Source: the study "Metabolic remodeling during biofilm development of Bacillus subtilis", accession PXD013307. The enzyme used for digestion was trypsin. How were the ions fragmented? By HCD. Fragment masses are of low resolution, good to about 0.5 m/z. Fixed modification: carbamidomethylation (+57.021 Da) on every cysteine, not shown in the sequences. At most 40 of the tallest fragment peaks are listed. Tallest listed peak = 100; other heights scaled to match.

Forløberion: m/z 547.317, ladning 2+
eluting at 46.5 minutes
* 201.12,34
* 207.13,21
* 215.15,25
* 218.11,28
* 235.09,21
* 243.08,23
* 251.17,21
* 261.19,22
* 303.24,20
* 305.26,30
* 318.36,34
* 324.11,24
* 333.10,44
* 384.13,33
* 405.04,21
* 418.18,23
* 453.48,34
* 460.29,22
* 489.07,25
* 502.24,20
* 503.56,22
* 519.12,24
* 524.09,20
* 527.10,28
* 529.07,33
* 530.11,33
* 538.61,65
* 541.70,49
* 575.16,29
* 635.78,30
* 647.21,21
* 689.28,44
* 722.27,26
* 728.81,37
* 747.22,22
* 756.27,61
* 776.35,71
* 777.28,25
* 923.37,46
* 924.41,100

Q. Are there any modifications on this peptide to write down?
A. No, none.

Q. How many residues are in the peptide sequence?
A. The peptide has 11 residues.

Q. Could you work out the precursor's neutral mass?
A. Evaluating 2 × (m/z − 1.00728) gives 1092.619 Da.

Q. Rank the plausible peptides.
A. GLFSSISVGVK - 0.99

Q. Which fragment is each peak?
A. 303.24 y3 | 384.13 y4-H2O | 405.04 b4 | 489.07 y5 | 689.28 y7 | 776.35 y8 | 777.28 y8+i | 923.37 y9

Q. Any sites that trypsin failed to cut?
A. It has none.

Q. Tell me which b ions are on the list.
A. b4.

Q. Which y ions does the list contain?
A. y3, y5, y7, y8 and y9.